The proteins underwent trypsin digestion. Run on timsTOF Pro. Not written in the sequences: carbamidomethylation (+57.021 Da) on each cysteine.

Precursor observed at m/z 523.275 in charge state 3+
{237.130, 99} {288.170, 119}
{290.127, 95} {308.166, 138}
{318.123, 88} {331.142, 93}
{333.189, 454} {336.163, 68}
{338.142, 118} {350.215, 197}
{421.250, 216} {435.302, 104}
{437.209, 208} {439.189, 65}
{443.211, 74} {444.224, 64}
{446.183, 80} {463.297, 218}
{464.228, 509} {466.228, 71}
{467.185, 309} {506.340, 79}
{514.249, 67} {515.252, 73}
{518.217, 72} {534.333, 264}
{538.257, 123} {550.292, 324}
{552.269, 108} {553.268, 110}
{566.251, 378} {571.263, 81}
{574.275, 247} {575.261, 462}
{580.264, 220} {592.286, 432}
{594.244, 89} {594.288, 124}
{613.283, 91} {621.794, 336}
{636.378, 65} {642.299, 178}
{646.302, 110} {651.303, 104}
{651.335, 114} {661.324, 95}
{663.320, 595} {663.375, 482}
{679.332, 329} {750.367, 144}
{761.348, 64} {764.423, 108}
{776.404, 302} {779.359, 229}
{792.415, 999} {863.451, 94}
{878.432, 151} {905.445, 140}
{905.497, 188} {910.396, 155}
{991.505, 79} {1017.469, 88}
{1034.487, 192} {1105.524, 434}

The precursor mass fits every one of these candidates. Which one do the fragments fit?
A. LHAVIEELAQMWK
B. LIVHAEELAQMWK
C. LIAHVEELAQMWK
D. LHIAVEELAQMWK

Choice B (LIVHAEELAQMWK). Matched b and y ion counts: 12 for A, 15 for B, 11 for C and 11 for D.

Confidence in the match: almost certain
Matched peaks: {"792.415": "b7", "663.320": "y5", "464.228": "y3", "663.375": "b6", "575.261": "y4-NH3", "333.189": "y2", "1105.524": "y9", "592.286": "y4", "621.794": "y10++", "467.185": "int(HAEE)", "776.404": "y6", "534.333": "b5", "574.275": "y4-H2O", "463.297": "b4", "421.250": "int(IVHA)", "437.209": "int(VHAE)", "350.215": "int(IVH)", "1034.487": "y8", "905.497": "b8", "905.445": "y7", "308.166": "int(VHA)", "338.142": "int(HAE)", "553.268": "y9++", "764.423": "a7", "435.302": "a4", "237.130": "int(VH)", "290.127": "int(MW-CO)", "331.142": "int(AQM)", "613.283": "y10-NH3++", "318.123": "int(MW)", "1017.469": "y8-NH3", "446.183": "int(QMW)", "506.340": "a5", "443.211": "int(AEEL)", "444.224": "y7-H2O++"}